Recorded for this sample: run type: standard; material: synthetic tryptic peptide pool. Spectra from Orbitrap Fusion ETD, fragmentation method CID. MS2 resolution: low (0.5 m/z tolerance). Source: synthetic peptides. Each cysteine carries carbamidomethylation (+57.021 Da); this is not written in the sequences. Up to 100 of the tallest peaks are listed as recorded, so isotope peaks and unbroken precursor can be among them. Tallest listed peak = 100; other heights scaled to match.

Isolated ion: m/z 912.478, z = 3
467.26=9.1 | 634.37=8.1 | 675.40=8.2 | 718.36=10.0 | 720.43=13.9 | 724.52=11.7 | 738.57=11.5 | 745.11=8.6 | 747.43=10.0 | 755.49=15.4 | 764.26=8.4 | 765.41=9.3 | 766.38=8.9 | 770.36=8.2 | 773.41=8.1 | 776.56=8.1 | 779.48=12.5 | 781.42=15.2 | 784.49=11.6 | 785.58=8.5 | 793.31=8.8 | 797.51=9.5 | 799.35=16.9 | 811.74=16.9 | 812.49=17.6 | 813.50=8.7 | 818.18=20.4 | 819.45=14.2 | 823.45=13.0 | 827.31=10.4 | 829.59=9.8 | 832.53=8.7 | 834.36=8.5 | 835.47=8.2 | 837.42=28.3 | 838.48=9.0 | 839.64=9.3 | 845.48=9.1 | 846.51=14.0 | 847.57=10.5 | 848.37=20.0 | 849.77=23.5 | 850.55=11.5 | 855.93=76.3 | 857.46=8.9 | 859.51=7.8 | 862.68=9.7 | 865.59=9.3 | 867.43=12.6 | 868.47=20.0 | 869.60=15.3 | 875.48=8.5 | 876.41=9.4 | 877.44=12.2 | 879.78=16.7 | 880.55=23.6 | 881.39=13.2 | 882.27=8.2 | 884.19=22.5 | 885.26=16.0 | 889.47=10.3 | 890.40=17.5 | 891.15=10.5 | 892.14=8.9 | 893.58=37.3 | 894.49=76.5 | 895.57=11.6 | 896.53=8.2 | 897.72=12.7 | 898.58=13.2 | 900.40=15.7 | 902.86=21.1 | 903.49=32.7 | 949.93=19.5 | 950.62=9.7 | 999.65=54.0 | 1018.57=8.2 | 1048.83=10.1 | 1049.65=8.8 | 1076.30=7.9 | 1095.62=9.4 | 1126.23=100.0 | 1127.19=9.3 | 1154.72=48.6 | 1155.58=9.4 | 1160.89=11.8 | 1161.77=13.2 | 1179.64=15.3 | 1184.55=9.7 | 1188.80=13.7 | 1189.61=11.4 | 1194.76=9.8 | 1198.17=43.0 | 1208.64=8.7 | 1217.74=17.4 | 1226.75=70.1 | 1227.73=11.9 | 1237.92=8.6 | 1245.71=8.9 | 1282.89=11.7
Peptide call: GLLGSGPGVVLYLCPEALCGQTFAKK - highly likely
PTMs: only the fixed ones
Formula: C123H199N31O35S2
Matched intensity: 33%
Cleavages seen: 9 of 25
Explained peaks: 1126.23 y_20++; 855.93 y_24+++; 1226.75 b_13 or y_23++; 999.65 y_17++; 1154.72 y_21++; 1198.17 y_22++; 893.58 y_15++; 837.42 b_10; 949.93 y_16++; 755.49 y_13++; 720.43 b_9-H2O; 779.48 y_7; 950.62 b_11; 1095.62 b_12-H2O; 838.48 b_10 13C